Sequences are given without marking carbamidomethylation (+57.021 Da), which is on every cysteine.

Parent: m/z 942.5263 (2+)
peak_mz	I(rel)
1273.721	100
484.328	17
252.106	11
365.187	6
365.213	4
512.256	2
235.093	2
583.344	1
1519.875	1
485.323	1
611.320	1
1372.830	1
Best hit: NHLFVPGPVNIPDPVIR [probable, 90%]
PTMs: none
Elemental formula: C88H138N24O22
Calculated mass: 1883.0418 Da
Mass error: -2.0 ppm
Explained intensity: 95%
Cleavages seen: 5 of 16
Protein match: alanine--glyoxylate transaminase (COLO4_07229, A0A1R3KKE6)
Position in protein: 10-26
Residues the ladder does not order: N1-H2, P6-D13, P14-R17
Peak identities: 252.106 b2, 365.187 b3, 484.328 y4, 485.323 y4+i, 512.256 b4, 611.320 b5, 1273.721 y12, 1372.830 y13, 1519.875 y14

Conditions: The sample was obtained from Corchorus olitorius. Seedling ECM isolated by grinding, washing, CaCl2 extraction, filtration, concentration and dialysis; 1-D SDS-PAGE, Coomassie staining, in-gel trypsin digestion of bands; Eksigent nanoLC C18 on TripleTOF 6600, positive IDA mode. The sample: strain: O-4; material: seedling. The sample was digested using trypsin. The data come from TripleTOF 6600.